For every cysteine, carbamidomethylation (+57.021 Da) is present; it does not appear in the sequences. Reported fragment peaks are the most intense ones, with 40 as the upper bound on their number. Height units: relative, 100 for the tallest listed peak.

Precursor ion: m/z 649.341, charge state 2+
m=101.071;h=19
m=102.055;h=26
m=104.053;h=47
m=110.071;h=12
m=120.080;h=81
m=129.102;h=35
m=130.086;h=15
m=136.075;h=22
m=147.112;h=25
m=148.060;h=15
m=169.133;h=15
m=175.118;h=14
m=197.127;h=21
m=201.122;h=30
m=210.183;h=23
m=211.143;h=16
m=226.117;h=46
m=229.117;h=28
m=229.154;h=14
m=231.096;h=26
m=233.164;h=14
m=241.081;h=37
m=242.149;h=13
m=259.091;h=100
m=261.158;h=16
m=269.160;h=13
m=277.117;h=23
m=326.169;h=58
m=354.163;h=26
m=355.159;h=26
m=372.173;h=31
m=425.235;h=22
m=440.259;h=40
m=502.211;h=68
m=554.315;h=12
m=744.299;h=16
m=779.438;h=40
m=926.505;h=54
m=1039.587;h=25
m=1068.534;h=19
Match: EELFEPLPAPR
Est. probability: 0.99
Formula: C60H92N14O18
Share of listed intensity explained: 48%
Backbone bonds with an ion: 5 of 10
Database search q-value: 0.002
From protein: Dynein axonemal assembly factor 4 (LOC116294626, A0A6P8HSF2)
Residues: 251-261
Peaks accounted for:
  102.055 a1
  120.080 immonium F
  175.118 y1
  211.143 PL internal
  231.096 a2
  233.164 LF-CO internal
  241.081 b2-H2O
  259.091 b2
  261.158 LF internal
  277.117 FE internal
  354.163 b3-H2O
  372.173 b3
  440.259 y4
  779.438 y7
  926.505 y8
  1039.587 y9

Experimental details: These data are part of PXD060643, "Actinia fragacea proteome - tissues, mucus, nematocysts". Sample source (organism): Actinia fragacea. Sample details: extract: SDT buffer protein extract, trypsin digest. For digestion, trypsin was used. The peptide ions were fragmented by HCD; the mass spectrometer was Q Exactive HF.